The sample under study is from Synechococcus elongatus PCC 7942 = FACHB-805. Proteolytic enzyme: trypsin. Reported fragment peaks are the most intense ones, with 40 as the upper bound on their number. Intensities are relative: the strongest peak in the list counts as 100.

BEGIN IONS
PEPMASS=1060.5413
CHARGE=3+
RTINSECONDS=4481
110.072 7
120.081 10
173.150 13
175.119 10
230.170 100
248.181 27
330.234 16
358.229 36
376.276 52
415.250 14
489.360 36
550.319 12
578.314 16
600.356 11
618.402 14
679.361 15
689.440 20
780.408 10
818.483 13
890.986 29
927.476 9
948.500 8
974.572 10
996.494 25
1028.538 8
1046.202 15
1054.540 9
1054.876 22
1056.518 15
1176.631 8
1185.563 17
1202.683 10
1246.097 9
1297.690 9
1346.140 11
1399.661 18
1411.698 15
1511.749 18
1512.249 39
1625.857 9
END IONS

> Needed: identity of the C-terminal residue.
Lysine (K).

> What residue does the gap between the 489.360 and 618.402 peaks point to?
gap=129.042; residue=glutamate (E); residue mass=129.043

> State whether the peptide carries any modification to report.
Yes. Modification entry: a TMT 6/10/11-plex tag on the N-terminus and a TMT 6/10/11-plex tag on K24.

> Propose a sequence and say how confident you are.
[TMT6plex]-QGYTTFEEVDRVTFTDSGVEAELK[TMT6plex] 0.99

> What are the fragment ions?
120.081 -> imm F, 230.170 -> tag ion, 330.234 -> a1, 358.229 -> b1, 376.276 -> y1, 415.250 -> b2, 489.360 -> y2, 550.319 -> a3, 578.314 -> b3, 618.402 -> y3, 679.361 -> b4, 689.440 -> y4, 780.408 -> b5, 818.483 -> y5, 890.986 -> y14^2, 927.476 -> b6, 948.500 -> y15^2, 974.572 -> y7, 1054.540 -> p-18^3, 1054.876 -> p-17^3, 1056.518 -> b7, 1176.631 -> y9, 1185.563 -> b8, 1246.097 -> b20^2, 1346.140 -> b22^2, 1399.661 -> b10, 1411.698 -> y23^2

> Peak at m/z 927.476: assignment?
Identity of m/z 927.476: b6 - the first 6 residues (QGYTTF), charge 1+.